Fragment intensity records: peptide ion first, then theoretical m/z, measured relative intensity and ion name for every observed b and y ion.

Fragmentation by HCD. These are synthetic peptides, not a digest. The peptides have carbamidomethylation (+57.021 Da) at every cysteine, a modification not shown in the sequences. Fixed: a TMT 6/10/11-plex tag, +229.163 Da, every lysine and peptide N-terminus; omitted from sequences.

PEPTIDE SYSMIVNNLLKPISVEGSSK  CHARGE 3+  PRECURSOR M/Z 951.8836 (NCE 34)
1. 317.2022 0.067 "b(1)"
2. 376.2757 0.067 "y(1)"
3. 463.3078 0.067 "y(2)"
4. 480.2656 0.067 "b(2)"
5. 567.2976 0.067 "b(3)"
6. 607.3613 0.167 "y(4)"
7. 698.3381 0.133 "b(4)"
8. 736.4039 0.133 "y(5)"
9. 745.4531 0.200 "y(10)++"
10. 801.9952 0.067 "y(11)++"
11. 811.4221 0.200 "b(5)"
12. 835.4723 0.067 "y(6)"
13. 858.5372 0.067 "y(12)++"
14. 861.5049 1.000 "b(11)++"
15. 910.4905 0.133 "b(6)"
16. 915.5587 0.033 "y(13)++"
17. 922.5043 0.200 "y(7)"
18. 966.5732 0.133 "b(13)++"
19. 972.5801 0.067 "y(14)++"
20. 1010.0893 0.067 "b(14)++"
21. 1022.1143 0.067 "y(15)++"
22. 1124.1448 0.033 "b(16)++"
23. 1132.6411 0.667 "y(9)"
24. 1138.5764 0.067 "b(8)"
25. 1187.6926 0.033 "y(18)++"
26. 1251.6605 0.067 "b(9)"
27. 1364.7445 0.067 "b(10)"
28. 1489.8990 0.067 "y(10)"

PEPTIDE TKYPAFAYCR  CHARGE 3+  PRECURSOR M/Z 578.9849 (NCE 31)
1. 175.1190 0.460 "y(1)"
2. 331.2179 0.100 "b(1)"
3. 335.1496 0.030 "y(2)"
4. 344.7415 0.360 "b(2)++"
5. 426.2732 0.990 "b(3)++"
6. 442.7078 0.090 "y(7)++"
7. 474.7996 0.060 "b(4)++"
8. 498.2129 0.090 "y(3)"
9. 510.3181 0.500 "b(5)++"
10. 569.2501 0.110 "y(4)"
11. 583.8524 0.510 "b(6)++"
12. 619.3709 1.000 "b(7)++"
13. 700.9026 0.530 "b(8)++"
14. 702.8684 0.210 "y(9)++"
15. 716.3185 0.220 "y(5)"
16. 780.9179 0.280 "b(9)++"
17. 787.3556 0.150 "y(6)"
18. 851.5391 0.070 "b(3)"
19. 884.4083 0.790 "y(7)"
20. 1047.4717 0.190 "y(8)"
21. 1166.6974 0.030 "b(6)"
22. 1237.7345 0.040 "b(7)"

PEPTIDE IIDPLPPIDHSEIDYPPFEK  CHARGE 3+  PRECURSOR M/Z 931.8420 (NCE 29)
1. 343.2543 0.120 "b(1)"
2. 375.2234 0.020 "y(4)++"
3. 376.2757 0.160 "y(1)"
4. 423.7498 0.200 "y(5)++"
5. 456.3383 0.070 "b(2)"
6. 505.3183 0.050 "y(2)"
7. 571.3653 0.520 "b(3)"
8. 652.3867 0.050 "y(3)"
9. 668.4180 0.060 "b(4)"
10. 670.8924 0.110 "b(10)++"
11. 714.4084 0.170 "b(11)++"
12. 727.3743 0.040 "y(10)++"
13. 749.4395 0.250 "y(4)"
14. 778.9297 0.280 "b(12)++"
15. 781.5021 0.530 "b(5)"
16. 795.9037 0.050 "y(11)++"
17. 835.4717 0.140 "b(13)++"
18. 846.4922 1.000 "y(5)"
19. 878.5549 0.050 "b(6)"
20. 892.9852 0.560 "b(14)++"
21. 958.4856 0.020 "y(14)++"
22. 974.5169 0.260 "b(15)++"
23. 1007.0120 0.230 "y(15)++"
24. 1009.5556 0.310 "y(6)"
25. 1023.0433 0.050 "b(16)++"
26. 1088.6917 0.050 "b(8)"
27. 1112.0804 0.110 "y(17)++"
28. 1124.5825 0.220 "y(7)"
29. 1169.5939 0.020 "y(18)++"
30. 1203.7186 0.150 "b(9)"
31. 1237.6666 0.100 "y(8)"
32. 1366.7092 0.060 "y(9)"
33. 1453.7412 0.120 "y(10)"
34. 1590.8002 0.020 "y(11)"
35. 1784.9631 0.020 "b(14)"
36. 1948.0265 0.020 "b(15)"

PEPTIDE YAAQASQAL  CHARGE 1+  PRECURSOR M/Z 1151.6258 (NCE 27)
1. 393.2336 0.180 "b(1)"
2. 464.2707 0.320 "b(2)"
3. 535.3077 0.370 "b(3)"
4. 617.3253 0.030 "y(6)"
5. 663.3663 0.660 "b(4)"
6. 734.4034 0.800 "b(5)"
7. 821.4355 0.510 "b(6)"
8. 949.4941 0.880 "b(7)"
9. 1020.5312 1.000 "b(8)"

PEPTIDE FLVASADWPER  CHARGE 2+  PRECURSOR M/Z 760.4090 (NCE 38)
1. 175.1190 0.410 "y(1)"
2. 304.1616 0.020 "y(2)"
3. 377.2386 0.480 "b(1)"
4. 401.2143 0.150 "y(3)"
5. 490.3227 0.330 "b(2)"
6. 587.2936 1.000 "y(4)"
7. 589.3911 0.220 "b(3)"
8. 660.4282 0.110 "b(4)"
9. 702.3206 0.010 "y(5)"
10. 747.4603 0.060 "b(5)"
11. 818.4974 0.020 "b(6)"
12. 860.3897 0.020 "y(7)"
13. 931.4268 0.060 "y(8)"
14. 933.5243 0.280 "b(7)"
15. 1030.4952 0.050 "y(9)"
16. 1119.6036 0.020 "b(8)"
17. 1143.5793 0.060 "y(10)"

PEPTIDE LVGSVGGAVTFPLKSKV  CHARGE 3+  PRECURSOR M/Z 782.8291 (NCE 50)
1. 343.2543 1.000 "b(1)"
2. 442.3227 0.460 "b(2)"
3. 475.3441 0.100 "y(2)"
4. 499.3441 0.460 "b(3)"
5. 562.3762 0.200 "y(3)"
6. 565.3891 0.030 "y(6)++"
7. 586.3762 0.750 "b(4)"
8. 685.4446 0.170 "b(5)"
9. 742.4661 0.210 "b(6)"
10. 799.4875 0.550 "b(7)"
11. 870.5247 0.310 "b(8)"
12. 919.6341 0.040 "y(4)"
13. 969.5930 0.060 "b(9)"
14. 1032.7181 0.020 "y(5)"
15. 1070.6407 0.030 "b(10)"
16. 1129.7709 0.070 "y(6)"
17. 1276.8394 0.030 "y(7)"

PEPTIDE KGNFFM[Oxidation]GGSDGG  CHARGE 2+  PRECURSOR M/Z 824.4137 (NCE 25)
1. 248.0877 0.020 "y(3)"
2. 335.1198 0.010 "y(4)"
3. 392.1412 0.010 "y(5)"
4. 449.1627 0.050 "y(6)"
5. 587.4281 0.070 "b(1)"
6. 596.1981 0.050 "y(7)"
7. 600.3360 0.160 "b(6)++"
8. 628.8467 0.080 "b(7)++"
9. 657.3575 0.140 "b(8)++"
10. 700.8735 0.160 "b(9)++"
11. 743.2665 0.020 "y(8)"
12. 758.3870 1.000 "b(10)++"
13. 786.8977 0.130 "b(11)++"
14. 905.5609 0.060 "b(4)"
15. 1052.6293 0.090 "b(5)"
16. 1061.3993 0.010 "y(11)"
17. 1199.6647 0.050 "b(6)"

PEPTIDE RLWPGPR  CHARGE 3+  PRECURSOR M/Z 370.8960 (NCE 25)
1. 175.1190 0.170 "y(1)"
2. 193.6393 0.180 "b(1)++"
3. 213.6266 0.260 "y(4)++"
4. 250.1813 0.080 "b(2)++"
5. 272.1717 0.060 "y(2)"
6. 329.1932 0.140 "y(3)"
7. 343.2210 0.170 "b(3)++"
8. 386.2713 0.030 "b(1)"
9. 391.7474 0.040 "b(4)++"
10. 420.2581 0.560 "b(5)++"
11. 426.2459 1.000 "y(4)"
12. 468.7845 0.110 "b(6)++"
13. 499.3554 0.010 "b(2)"
14. 612.3253 0.110 "y(5)"
15. 685.4347 0.020 "b(3)"
16. 725.4093 0.060 "y(6)"
17. 839.5089 0.020 "b(5)"

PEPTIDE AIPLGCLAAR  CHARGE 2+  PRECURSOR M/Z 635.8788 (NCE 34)
1. 175.1190 0.290 "y(1)"
2. 246.1561 0.020 "y(2)"
3. 301.2073 0.800 "b(1)"
4. 317.1932 0.030 "y(3)"
5. 414.2914 0.960 "b(2)"
6. 429.2367 0.060 "y(8)++"
7. 430.2773 0.020 "y(4)"
8. 485.7787 0.030 "y(9)++"
9. 511.3441 0.020 "b(3)"
10. 624.4282 0.090 "b(4)"
11. 647.3293 0.070 "y(6)"
12. 681.4497 0.070 "b(5)"
13. 760.4134 0.050 "y(7)"
14. 841.4803 0.140 "b(6)"
15. 857.4662 1.000 "y(8)"
16. 954.5644 0.060 "b(7)"
17. 970.5502 0.150 "y(9)"
18. 1025.6016 0.060 "b(8)"
19. 1096.6387 0.050 "b(9)"

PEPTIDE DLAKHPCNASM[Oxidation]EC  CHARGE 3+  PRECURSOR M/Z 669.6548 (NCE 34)
1. 179.0485 0.510 "y(1)"
2. 308.0911 0.040 "y(2)"
3. 345.1971 0.170 "b(1)"
4. 443.7917 0.230 "b(4)++"
5. 455.1265 0.030 "y(3)"
6. 458.2812 0.050 "b(2)"
7. 512.3212 1.000 "b(5)++"
8. 640.8629 0.030 "b(7)++"
9. 697.8844 0.270 "b(8)++"
10. 733.4030 0.190 "b(9)++"
11. 776.9189 0.180 "b(10)++"
12. 850.4366 0.060 "b(11)++"
13. 886.5762 0.040 "b(4)"
14. 984.3220 0.030 "y(8)"
15. 1023.6351 0.070 "b(5)"